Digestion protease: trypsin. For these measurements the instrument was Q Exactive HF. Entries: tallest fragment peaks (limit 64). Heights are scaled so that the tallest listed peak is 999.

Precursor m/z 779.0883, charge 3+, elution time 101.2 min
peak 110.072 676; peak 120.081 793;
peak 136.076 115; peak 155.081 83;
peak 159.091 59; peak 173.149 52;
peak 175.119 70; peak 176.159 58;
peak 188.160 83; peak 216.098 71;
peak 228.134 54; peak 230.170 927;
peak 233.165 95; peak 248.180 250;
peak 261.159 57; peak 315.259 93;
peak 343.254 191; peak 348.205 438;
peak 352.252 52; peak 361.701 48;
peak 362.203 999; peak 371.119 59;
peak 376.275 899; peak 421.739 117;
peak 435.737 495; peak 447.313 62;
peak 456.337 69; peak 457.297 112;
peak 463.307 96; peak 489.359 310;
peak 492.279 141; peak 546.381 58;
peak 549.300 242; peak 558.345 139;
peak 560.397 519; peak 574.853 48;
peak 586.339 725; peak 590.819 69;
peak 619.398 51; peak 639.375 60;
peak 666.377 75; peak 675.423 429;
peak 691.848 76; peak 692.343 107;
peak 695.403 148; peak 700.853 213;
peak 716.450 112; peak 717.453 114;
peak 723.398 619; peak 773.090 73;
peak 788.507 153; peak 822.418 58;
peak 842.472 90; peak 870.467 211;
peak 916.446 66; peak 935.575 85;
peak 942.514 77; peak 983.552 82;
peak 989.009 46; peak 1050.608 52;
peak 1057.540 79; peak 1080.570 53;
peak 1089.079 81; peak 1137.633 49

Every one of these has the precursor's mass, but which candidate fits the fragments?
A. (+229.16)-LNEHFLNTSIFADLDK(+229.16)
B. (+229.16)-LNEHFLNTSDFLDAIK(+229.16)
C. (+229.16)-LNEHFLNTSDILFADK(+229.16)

B

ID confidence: 0.99
Peak identities: 110.07 -> H immonium, 120.08 -> F immonium, 216.10 -> internal NT, 228.13 -> internal LN, 230.17 -> tag ion, 233.17 -> internal FL-CO, 261.16 -> internal FL, 315.26 -> a1, 343.25 -> b1, 362.20 -> b4^2+, 376.28 -> y1, 435.74 -> b5^2+, 457.30 -> b2, 489.36 -> y2, 492.28 -> b6^2+, 549.30 -> b7^2+, 558.35 -> a3, 560.40 -> y3, 586.34 -> b3, 590.82 -> b8-H2O^2+, 675.42 -> y4, 691.85 -> b10-H2O^2+, 692.34 -> b10-NH3^2+, 695.40 -> a4, 700.85 -> b10^2+, 723.40 -> b4, 773.09 -> p-H2O^3+, 788.51 -> y5, 822.42 -> b12-NH3^2+, 842.47 -> a5, 870.47 -> b5, 935.58 -> y6, 983.55 -> b6, 1050.61 -> y7, 1080.57 -> b7-NH3, 1137.63 -> y8